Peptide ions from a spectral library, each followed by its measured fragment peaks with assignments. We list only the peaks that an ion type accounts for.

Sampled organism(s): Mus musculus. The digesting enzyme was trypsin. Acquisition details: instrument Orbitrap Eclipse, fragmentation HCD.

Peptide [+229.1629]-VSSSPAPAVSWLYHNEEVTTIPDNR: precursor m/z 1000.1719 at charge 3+
110.071;36 immonium H
159.092;49 immonium W
169.097;22 PA internal
175.119;19 y_1+
230.170;81 intact tag
252.109;14 HN internal
268.166;15 PAV internal
272.135;25 y_2-NH3+
289.162;97 y_2+
301.130;14 YH internal
301.244;20 a_1+
329.239;21 b_1+
337.187;21 PAPA internal
416.271;14 b_2+
484.215;19 y_4-NH3+
501.242;29 y_4+
503.303;18 b_3+
562.340;13 a_4+
572.325;18 b_4-H2O+
590.335;53 b_4+
730.430;23 a_6+
758.425;100 b_6+
816.421;11 y_7+
898.520;10 a_8+
915.490;12 y_8+
926.515;31 b_8+
1025.583;18 b_9+
1044.534;12 y_9+
1094.604;17 b_10-H2O+
1112.615;20 b_10+
1287.617;16 y_11+
Chance of being right: 99%

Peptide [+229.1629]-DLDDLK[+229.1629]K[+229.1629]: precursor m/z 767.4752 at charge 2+
230.170;100 intact tag
345.197;15 b_1+
376.276;26 y_1+
430.286;3 a_2+
573.308;10 b_3+
595.381;4 y_6++
688.335;19 b_4+
733.534;4 y_2+
846.617;8 y_3+
961.643;5 y_4+
1189.756;3 y_6+
Chance of being right: 95%

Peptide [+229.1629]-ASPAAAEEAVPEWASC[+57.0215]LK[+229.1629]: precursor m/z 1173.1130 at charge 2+
159.092;5 immonium W
169.097;6 PA internal
199.108;5 PE-CO internal
201.087;5 AE internal
227.102;14 PE internal
230.170;100 intact tag
240.134;9 PAA internal
273.212;25 a_1+
301.207;36 b_1+
311.171;7 PAAA internal
330.129;6 AEE internal
360.244;16 a_2+
376.276;27 y_1+
388.239;32 b_2+
413.182;7 PEW internal
484.219;6 PEWA internal
489.360;11 y_2+
528.334;10 a_4+
556.329;19 b_4+
599.371;9 a_5+
627.366;22 b_5+
649.390;8 y_3+
698.403;13 b_6+
736.422;10 y_4+
807.459;6 y_5+
827.445;13 b_7+
928.492;6 a_8+
956.488;20 b_8+
1027.524;15 b_9+
1028.528;16 b_9+ 13C
1126.592;5 b_10+
1219.633;7 y_8+
Chance of being right: 99%

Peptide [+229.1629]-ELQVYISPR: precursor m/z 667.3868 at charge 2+
136.076;41 immonium Y
158.092;11 y_1-NH3+
175.119;27 y_1+
230.170;100 intact tag
242.150;16 LQ internal
255.145;45 y_2-NH3+
272.171;26 y_2+
331.218;27 a_1+
341.218;11 LQV internal
342.177;15 y_3-NH3+
359.212;47 b_1+
444.302;10 a_2+
472.296;32 b_2+
572.360;11 a_3+
600.355;94 b_3+
635.351;15 y_5+
671.429;13 a_4+
699.423;92 b_4+
734.419;13 y_6+
834.492;14 a_5+
862.484;78 b_5+
975.563;51 b_6+
1062.602;8 b_7+
Chance of being right: 99%